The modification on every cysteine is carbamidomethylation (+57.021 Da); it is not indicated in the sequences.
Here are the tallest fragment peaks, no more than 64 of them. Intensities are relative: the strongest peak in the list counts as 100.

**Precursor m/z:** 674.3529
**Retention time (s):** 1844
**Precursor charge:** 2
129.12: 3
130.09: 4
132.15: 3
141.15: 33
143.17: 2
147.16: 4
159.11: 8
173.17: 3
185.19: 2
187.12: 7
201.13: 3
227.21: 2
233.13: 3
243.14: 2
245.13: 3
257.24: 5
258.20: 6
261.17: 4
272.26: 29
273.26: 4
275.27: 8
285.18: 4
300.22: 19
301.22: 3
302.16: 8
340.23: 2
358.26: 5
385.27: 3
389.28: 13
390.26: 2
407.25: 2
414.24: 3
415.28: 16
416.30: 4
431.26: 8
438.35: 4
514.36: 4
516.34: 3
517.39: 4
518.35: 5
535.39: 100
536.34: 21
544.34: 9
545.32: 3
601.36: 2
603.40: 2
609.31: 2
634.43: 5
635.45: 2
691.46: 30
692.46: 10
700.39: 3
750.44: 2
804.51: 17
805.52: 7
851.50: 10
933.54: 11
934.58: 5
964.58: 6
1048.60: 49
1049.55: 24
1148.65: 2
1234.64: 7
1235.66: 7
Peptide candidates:
* IWDELGVPYQK, probability 0.99
Mods: none | Chemical formula: C64H94N14O18 | Precursor mass error: +3.1 ppm | Intensity explained: 73% | Bond coverage: 10 of 10 | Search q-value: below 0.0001 | Taxon: Nitrosopumilus maritimus | Observed mass: 1346.691 Da | Order not shown by the fragments: none
Annotated peaks: y4 535.39 | y9 1048.60 | y6 691.46 | a2 272.26 | y9 isotope 1049.55 | y4 isotope 536.34 | b2 300.22 | y7 804.51 | b3 415.28 | y8 933.54 | y6 isotope 692.46 | b4 544.34 | y2 275.27 | imm W 159.11 | y10 1234.64 | y7 isotope 805.52 | y10 isotope 1235.66 | y2-NH3 258.20 | y8 isotope 934.58 | y5 634.43 | y2-H2O 257.24 | y4-NH3 518.35 | y4-H2O 517.39 | y3 438.35 | y1-NH3 130.09 | y1 147.16 | b3 isotope 416.30 | y1-H2O 129.12 | b4 isotope 545.32 | a4 516.34 | y5 isotope 635.45

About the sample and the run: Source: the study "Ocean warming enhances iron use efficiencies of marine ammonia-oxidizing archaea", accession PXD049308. This one is from Nitrosopumilus maritimus SCM1. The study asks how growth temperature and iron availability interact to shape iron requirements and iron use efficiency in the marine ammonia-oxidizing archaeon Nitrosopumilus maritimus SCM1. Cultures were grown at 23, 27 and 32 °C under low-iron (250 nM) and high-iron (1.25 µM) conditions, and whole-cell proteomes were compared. The sample: strain: SCM1; material: whole cells; medium: trace metal clean medium with 1 mM ammonia. Proteolysis was carried out with trypsin. Mass spectrometer used: Orbitrap Fusion. Fragments were measured at unit resolution, so match them within 0.5 m/z.